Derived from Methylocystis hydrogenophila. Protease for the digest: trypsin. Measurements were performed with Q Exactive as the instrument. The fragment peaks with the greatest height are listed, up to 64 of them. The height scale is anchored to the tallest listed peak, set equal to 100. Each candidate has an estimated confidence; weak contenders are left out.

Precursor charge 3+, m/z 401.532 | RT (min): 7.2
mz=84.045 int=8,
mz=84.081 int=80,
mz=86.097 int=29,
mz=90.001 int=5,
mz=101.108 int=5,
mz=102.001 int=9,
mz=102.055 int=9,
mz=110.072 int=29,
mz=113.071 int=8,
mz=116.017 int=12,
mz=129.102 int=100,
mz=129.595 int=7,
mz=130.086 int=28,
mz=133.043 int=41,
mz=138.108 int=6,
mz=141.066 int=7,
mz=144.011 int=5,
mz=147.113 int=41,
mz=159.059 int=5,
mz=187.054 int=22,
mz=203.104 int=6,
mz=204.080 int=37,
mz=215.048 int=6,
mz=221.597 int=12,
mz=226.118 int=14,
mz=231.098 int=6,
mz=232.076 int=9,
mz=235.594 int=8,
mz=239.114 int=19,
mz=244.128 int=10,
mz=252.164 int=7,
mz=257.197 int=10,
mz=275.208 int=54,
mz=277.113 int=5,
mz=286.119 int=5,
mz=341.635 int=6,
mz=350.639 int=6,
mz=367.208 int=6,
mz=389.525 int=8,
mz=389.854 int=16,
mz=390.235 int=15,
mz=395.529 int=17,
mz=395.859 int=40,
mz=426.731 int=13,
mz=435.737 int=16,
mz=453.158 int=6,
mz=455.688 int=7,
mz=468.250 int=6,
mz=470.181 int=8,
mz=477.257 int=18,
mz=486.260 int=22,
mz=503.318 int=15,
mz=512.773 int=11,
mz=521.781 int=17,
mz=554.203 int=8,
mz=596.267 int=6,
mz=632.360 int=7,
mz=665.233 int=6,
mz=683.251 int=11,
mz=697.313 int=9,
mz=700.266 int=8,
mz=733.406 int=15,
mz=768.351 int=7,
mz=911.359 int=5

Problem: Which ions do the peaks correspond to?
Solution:
mz,ion
84.045,E-H2O immonium
84.081,K-NH3 immonium
86.097,L/I immonium
101.108,K immonium
102.055,E immonium
110.072,H immonium
129.102,y(1)-H2O
129.595,y(2)-NH3++
130.086,y(1)-NH3
133.043,a(1)
138.108,y(2)++
147.113,y(1)
203.104,int TE-CO
204.080,a(2)
231.098,int TE
232.076,b(2)
235.594,b(4)++
239.114,int TH
244.128,int DK
252.164,y(4)++
257.197,y(2)-H2O
275.208,y(2)
277.113,b(5)-H2O++
286.119,b(5)++
341.635,b(6)-H2O++
350.639,b(6)++
367.208,y(6)++
390.235,y(3)
395.529,precursor-H2O+++
395.859,precursor-NH3+++
426.731,y(7)-H2O++
435.737,y(7)++
455.688,b(8)-H2O++
470.181,b(4)
477.257,y(8)-H2O++
486.260,y(8)++
503.318,y(4)
512.773,y(9)-H2O++
521.781,y(9)++
632.360,y(5)
700.266,b(6)
733.406,y(6)

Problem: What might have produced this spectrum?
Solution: C[Carbamidomethyl]ATHTELDKK
Reliability: 99%
Close rivals: n/a

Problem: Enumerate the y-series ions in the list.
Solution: y1, y2, y3, y4, y5, y6, y7, y8 and y9.

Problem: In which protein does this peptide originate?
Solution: Formaldehyde-activating enzyme (fae, A0A3G8M4W4, Methylocystis rosea), residues 126 to 135.

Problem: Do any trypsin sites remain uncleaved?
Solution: Missed after K9; count 1.

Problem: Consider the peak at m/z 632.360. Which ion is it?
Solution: At m/z 632.360: y(5), corresponding to the last 5 residues (ELDKK), charge 1+.